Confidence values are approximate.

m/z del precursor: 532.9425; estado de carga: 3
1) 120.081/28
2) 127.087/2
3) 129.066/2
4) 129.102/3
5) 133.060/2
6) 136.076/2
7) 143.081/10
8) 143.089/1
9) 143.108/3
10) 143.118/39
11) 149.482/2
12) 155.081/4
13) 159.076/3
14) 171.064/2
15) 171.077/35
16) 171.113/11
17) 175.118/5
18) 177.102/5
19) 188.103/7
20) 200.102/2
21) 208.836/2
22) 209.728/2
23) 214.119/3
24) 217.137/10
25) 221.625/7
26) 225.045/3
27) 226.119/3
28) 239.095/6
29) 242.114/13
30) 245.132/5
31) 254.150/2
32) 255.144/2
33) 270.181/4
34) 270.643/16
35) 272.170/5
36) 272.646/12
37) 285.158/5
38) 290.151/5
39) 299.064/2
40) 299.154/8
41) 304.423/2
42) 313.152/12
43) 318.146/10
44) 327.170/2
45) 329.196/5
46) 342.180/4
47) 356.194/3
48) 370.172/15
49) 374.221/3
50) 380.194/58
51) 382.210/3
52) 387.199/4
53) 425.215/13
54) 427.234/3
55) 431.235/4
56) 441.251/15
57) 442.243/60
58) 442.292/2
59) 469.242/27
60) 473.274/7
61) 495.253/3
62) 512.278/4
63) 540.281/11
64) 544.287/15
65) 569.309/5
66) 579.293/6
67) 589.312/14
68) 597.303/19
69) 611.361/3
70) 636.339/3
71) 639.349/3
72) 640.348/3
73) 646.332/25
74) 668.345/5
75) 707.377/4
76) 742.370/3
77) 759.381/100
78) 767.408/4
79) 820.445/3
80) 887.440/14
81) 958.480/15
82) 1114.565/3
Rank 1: GAAGLP(ox)GVAGAP(ox)GFP(ox)GPR (70%)
Ion assignments: {"immonium F": 120.08, "GP-CO internal": 127.09, "b2": 129.07, "AA internal": 143.08, "GL-CO internal": 143.12, "GP internal": 155.08, "P(ox)G internal": 171.08, "GL internal": 171.11, "y1": 175.12, "b3": 200.10, "y4++": 221.63, "GAP(ox) internal": 242.11, "y2-NH3": 255.14, "y2": 272.17, "GVAG internal": 285.16, "AGAP(ox) internal": 313.15, "P(ox)GF internal": 318.15, "y3": 329.20, "y7++": 380.19, "y4-NH3": 425.22, "y4": 442.24, "P(ox)GVAGA internal": 469.24, "b7": 540.28, "y5": 589.31, "b8": 639.35, "y6": 646.33, "y7": 759.38, "b10": 767.41, "y9": 887.44, "y10": 958.48, "y12": 1114.57}

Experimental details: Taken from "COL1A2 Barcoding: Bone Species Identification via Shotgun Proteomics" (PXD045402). Sample details: material: bone; organism: Xiphias gladius (swordfish); extract: EDTA-decalcified, heat-gelatinized collagen, trypsin digest. Proteins were subjected to digestion with trypsin. Acquisition: HCD on Q Exactive.